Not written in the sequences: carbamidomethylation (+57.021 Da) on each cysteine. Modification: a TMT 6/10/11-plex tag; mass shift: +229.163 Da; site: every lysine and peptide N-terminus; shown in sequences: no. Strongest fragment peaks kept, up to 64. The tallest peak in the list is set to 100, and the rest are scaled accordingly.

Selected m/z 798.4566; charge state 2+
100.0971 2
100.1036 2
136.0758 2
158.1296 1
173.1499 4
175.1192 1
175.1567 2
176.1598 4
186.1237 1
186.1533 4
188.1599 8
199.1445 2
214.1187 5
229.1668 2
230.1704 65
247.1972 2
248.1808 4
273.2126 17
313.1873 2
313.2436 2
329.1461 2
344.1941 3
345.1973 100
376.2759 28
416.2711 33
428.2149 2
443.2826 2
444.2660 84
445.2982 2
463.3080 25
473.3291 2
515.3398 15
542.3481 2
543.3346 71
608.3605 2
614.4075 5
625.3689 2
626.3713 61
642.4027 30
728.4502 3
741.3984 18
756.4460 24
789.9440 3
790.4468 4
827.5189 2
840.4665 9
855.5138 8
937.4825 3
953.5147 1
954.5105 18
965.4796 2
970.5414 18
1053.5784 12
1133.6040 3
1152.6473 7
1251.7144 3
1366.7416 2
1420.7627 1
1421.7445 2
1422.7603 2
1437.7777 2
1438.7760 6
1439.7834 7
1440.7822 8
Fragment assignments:
376.2759,y1
463.3080,y2
626.3713,y3
741.3984,y4
840.4665,y5
954.5105,y6
1053.5784,y7
1152.6473,y8
1251.7144,y9
345.1973,b1
444.2660,b2
543.3346,b3
642.4027,b4
756.4460,b5
855.5138,b6
970.5414,b7
1133.6040,b8
445.2982,y2-H2O
608.3605,y3-H2O
937.4825,y6-NH3
953.5147,b7-NH3
416.2711,a2
515.3398,a3
614.4075,a4
728.4502,a5
827.5189,a6
789.9440,prec-NH3++
186.1237,internal VN-CO
199.1445,internal VV
214.1187,internal VN
313.1873,internal VVN
329.1461,internal NVD
428.2149,internal VNVD
136.0758,Y immonium
230.1704,intact tag
790.4468,prec-NH3++ isotope
Sequence: DVVVNVDYSK
Match probability: 99%
Runners-up: n/a
Modifications: only the fixed ones | Elemental formula: C66[13C]8H120N14[15N]2O22 | Monoisotopic mass: 1594.8972 Da | Precursor error: +0.9 ppm | Explained intensity: 87% | Precursor neutral mass: 1594.899 Da

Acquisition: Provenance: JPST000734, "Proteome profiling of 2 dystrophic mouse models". This sample is of Mus musculus origin. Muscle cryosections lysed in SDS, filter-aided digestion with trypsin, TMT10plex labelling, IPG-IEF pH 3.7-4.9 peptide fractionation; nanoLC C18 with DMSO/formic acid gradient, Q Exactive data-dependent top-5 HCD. Recorded for this sample: strain: C57BL/6 background; material: tibialis anterior muscle; health: mixed: healthy and Duchenne muscular dystrophy models; multiplexed genotypes: wild type, mdx, mdx52 (3 mice each); fraction: IEF fraction 21. Enzyme used for proteolysis: trypsin. Spectra from Q Exactive, fragmentation method HCD.